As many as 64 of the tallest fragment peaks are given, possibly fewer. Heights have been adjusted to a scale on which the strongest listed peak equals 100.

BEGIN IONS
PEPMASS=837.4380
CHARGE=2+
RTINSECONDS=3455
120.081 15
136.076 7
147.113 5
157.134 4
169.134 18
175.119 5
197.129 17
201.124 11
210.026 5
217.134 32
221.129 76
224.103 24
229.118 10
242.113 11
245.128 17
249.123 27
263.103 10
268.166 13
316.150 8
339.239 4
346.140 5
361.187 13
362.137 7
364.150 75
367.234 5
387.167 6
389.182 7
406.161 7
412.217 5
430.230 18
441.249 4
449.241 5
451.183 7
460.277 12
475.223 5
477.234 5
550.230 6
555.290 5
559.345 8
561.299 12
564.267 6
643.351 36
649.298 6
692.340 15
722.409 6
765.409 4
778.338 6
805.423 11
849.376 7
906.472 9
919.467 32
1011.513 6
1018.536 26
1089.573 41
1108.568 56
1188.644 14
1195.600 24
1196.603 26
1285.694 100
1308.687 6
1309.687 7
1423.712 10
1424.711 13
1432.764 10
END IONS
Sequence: GSPFPVAVNLMGTVER (confidence 99%)
Modified residues: none
Chemical formula: C74H120N20O22S
Theoretical neutral mass: 1672.8607 Da
Error: +0.5 ppm
Protein match: Uncharacterized protein sll0936 (sll0936, P72861)
Species: Synechocystis sp.
Neutral mass: 1672.861 Da
Order taken from the database: G1-S2, G12-E15
Annotated peaks:
120.081	imm. F
175.119	y(1)
224.103	b(3)-H2O
242.113	b(3)
268.166	internal-PVA
361.187	a(4)
367.234	internal-PVAV
389.182	b(4)
441.249	internal-PFPV
561.299	y(5)
643.351	y(12)^2
692.340	y(6)
765.409	y(14)^2
805.423	y(7)
919.467	y(8)
1018.536	y(9)
1089.573	y(10)
1188.644	y(11)
1285.694	y(12)
1432.764	y(13)

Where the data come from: The sample is from Synechocystis sp. PCC 6803 substr. GT-I. Experimental condition: strain: PCC 6803 substrain GT-I; material: cells; medium: BG-11; setting: turbidostat photobioreactor, artificial day-night light regime, 7% CO2. Enzyme: trypsin. Fragmentation was carried out by HCD, with Q Exactive HF as the instrument.